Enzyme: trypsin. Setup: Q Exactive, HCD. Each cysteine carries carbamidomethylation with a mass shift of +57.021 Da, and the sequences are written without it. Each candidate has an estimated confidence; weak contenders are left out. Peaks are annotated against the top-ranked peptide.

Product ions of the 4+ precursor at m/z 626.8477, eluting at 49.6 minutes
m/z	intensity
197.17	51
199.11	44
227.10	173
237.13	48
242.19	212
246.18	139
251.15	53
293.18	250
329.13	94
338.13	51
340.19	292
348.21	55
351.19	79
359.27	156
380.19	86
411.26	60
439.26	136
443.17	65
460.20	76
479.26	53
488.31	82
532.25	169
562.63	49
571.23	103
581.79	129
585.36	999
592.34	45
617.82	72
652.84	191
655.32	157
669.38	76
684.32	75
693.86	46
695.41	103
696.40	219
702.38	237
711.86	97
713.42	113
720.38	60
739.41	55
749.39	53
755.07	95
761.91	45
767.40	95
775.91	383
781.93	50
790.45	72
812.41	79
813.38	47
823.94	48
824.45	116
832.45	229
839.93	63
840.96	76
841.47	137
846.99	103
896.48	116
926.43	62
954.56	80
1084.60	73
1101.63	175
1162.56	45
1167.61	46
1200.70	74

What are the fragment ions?
y2 +VK 246.18
y3 +L 359.27
y4 +E 488.31
y5 +P 585.36
y5^2 293.18
y6 +Q 713.42
y7 +Q 841.47
y8 +L 954.56
y9 +F 1101.63
y10 +V 1200.70
y11^2 +H 669.38
y13^2 +EL 790.45
y14^2 +I 846.99
y19^3 755.07
b2 +IK 242.19
b7 812.41
b10 +IEL 1167.61
b11^2 +H 652.84
b12^2 +V 702.38
b13^2 +F 775.91
b14^2 +L 832.45
b15^2 +Q 896.48
y6-H2O 695.41
y6-NH3 696.40
y6-H2O^2 348.21
y7-NH3 824.45
y9-NH3 1084.60
y10-NH3^2 592.34
y13-NH3^2 781.93
b12-NH3^2 693.86
b13-NH3^2 767.40
b14-NH3^2 823.94
internal PE-CO 199.11
internal PE 227.10
internal HV 237.13
internal LH 251.15
internal PAC 329.13
internal PEL 340.19
internal ELH 380.19
internal PELV 439.26
internal PACN 443.17
internal ELHV 479.26
internal PACNQ 571.23

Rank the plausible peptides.
1. IKPACNQIELHVFLQQPELVK - firm